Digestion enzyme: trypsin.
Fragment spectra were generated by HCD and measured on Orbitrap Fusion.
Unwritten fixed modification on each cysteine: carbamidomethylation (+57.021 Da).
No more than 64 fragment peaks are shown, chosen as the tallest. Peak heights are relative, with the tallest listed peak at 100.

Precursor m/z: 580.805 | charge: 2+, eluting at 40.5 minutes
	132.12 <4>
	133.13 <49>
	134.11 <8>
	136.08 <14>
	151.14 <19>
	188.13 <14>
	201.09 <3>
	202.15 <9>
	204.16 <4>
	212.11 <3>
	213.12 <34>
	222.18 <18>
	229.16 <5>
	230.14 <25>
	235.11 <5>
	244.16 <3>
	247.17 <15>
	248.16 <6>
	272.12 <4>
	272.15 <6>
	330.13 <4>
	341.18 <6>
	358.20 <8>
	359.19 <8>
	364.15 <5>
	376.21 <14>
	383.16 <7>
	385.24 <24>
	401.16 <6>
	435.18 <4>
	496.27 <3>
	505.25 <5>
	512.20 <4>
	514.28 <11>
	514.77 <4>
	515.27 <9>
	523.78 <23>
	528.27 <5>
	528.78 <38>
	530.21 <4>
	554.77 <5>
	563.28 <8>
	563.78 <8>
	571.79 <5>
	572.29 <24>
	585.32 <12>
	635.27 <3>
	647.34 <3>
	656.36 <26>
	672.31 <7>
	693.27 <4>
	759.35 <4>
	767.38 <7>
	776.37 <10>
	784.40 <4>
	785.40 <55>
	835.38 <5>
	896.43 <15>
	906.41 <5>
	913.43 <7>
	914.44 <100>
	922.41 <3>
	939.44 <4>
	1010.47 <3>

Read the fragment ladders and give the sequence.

The 2+ precursor at m/z 580.805 corresponds to a neutral mass of 1159.595 Da.

The y ladder begins at 19.018 (water plus a proton) and is read from the C-terminus:
y1 151.14: +132.12 = K(+4.03)
y2 222.18: +71.04 = A
y3 385.24: +163.06 = Y
y4 514.28: +129.04 = E
y5 585.32: +71.04 = A
y6 656.36: +71.04 = A
y7 785.40: +129.04 = E
y8 914.44: +129.04 = E
From the last y ion up to MH+: 246.16 = a gap, left open

We read the b series from the N-terminus, starting from a proton (1.007):
b(n) 247.17: +246.16 = a gap, left open
b(n) 376.21: +129.04 = E
b(n) 505.25: +129.04 = E
b(n) 647.34: +142.09 = maybe A + A
b(n) 776.37: +129.03 = E
b(n) 939.44: +163.07 = Y
b(n) 1010.47: +71.03 = A
What is left from the last b ion to MH+ less water: 132.12 = K(+4.03)

So far the sequence reads [gap 246.16]EEAAEYAK(+4), with masses in place of the unread parts.

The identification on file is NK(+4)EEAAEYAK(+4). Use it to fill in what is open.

The gap of 246.16 is NK(+4), calculated 246.163.
The whole peptide comes to 1159.596 Da, against 1159.595 measured.

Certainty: very high
Fragment assignments:
133.13 → y1-H2O
134.11 → y1-NH3
136.08 → immonium Y
151.14 → y1
201.09 → EA internal
204.16 → y2-H2O
222.18 → y2
229.16 → b2-H2O
230.14 → b2-NH3
235.11 → YA internal
247.17 → b2
272.12 → EAA internal
330.13 → EEA internal
358.20 → b3-H2O
359.19 → b3-NH3
364.15 → AEY internal
376.21 → b3
385.24 → y3
401.16 → EEAA internal
496.27 → y4-H2O
505.25 → b4
514.28 → y4
515.27 → y9-NH3++
523.78 → y9++
572.29 → precursor-NH3++
585.32 → y5
647.34 → b6
656.36 → y6
767.38 → y7-H2O
776.37 → b7
785.40 → y7
896.43 → y8-H2O
914.44 → y8
922.41 → b8-NH3
939.44 → b8
1010.47 → b9